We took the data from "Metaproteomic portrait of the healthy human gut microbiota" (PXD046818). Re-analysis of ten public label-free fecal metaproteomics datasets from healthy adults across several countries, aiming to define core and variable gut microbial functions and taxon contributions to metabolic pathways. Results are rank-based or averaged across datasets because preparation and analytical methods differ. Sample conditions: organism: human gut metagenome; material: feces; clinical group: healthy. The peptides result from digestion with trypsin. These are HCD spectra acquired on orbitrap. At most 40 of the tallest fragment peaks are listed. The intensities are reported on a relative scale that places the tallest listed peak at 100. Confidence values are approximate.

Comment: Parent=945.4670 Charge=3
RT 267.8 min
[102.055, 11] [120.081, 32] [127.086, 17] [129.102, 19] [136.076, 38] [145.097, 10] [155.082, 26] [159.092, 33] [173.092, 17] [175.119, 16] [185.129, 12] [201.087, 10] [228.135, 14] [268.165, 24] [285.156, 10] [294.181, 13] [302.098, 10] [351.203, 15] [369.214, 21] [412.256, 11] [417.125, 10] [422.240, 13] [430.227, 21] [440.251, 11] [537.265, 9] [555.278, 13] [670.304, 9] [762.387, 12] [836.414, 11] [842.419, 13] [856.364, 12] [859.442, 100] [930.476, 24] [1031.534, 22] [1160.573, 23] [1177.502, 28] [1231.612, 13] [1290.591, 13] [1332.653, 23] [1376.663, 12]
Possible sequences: {"ATN(deam)GSGQATSTAELLVTAETAPPNFTQR": "75%"}
Peak labels: Imm-E at 102.06; Imm-F at 120.08; a2 at 145.10; b2-H2O at 155.08; b2 at 173.09; y1 at 175.12; internal AE at 201.09; y7^2 at 430.23; y6 at 762.39; y7-NH3 at 842.42; y7 at 859.44; y8 at 930.48; y9 at 1031.53; y10 at 1160.57; b13 at 1177.50; y11 at 1231.61; b14 at 1290.59; y12 at 1332.65